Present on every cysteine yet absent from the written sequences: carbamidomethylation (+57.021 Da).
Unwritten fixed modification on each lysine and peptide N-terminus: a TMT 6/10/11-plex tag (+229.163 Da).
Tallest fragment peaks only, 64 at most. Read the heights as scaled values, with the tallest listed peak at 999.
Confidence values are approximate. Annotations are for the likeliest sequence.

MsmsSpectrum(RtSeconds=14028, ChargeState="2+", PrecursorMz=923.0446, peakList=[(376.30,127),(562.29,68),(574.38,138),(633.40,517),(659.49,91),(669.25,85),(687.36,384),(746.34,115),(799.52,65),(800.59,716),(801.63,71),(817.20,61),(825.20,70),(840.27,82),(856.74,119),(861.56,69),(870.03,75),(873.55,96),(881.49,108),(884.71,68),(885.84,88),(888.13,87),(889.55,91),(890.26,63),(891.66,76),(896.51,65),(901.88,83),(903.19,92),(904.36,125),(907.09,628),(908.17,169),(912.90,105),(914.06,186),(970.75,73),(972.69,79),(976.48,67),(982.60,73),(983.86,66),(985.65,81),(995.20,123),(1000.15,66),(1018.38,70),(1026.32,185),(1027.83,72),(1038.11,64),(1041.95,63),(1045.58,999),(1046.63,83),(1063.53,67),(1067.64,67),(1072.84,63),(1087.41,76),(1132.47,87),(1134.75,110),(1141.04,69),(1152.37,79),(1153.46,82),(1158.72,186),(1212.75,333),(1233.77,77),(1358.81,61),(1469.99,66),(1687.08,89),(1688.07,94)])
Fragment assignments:
1045.58	y(7)+
800.59	b(6)+
633.40	y(3)+
687.36	b(5)+
1212.75	b(10)+
1158.72	y(8)+
914.06	parent-H2O++
574.38	b(4)+
376.30	y(1)+
659.49	a(5)+
1046.63	y(7)+ iso1
801.63	b(6)+ iso1
861.56	y(5)+
562.29	y(2)+
1469.99	b(12)+
1358.81	y(10)+
Top hit: GLSSLLPSLDAWK - confident
Chemical formula: C80[13C]8H143N17[15N]2O23
Calculated monoisotopic mass: 1844.0813 Da
Explained intensity: 47%
Bond coverage: 8 of 12
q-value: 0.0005
Precursor neutral mass: 1844.075 Da
Cleavage: one end was not made by the enzyme
Order not shown by the fragments: G1-S3, P7-S8, L9-D10

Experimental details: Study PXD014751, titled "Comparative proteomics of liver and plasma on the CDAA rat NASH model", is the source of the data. The sample material stems from Rattus norvegicus. Digestion protease: trypsin. Which instrument and fragmentation? Orbitrap Fusion Lumos and CID. Fragment m/z values are accurate only to about 0.5.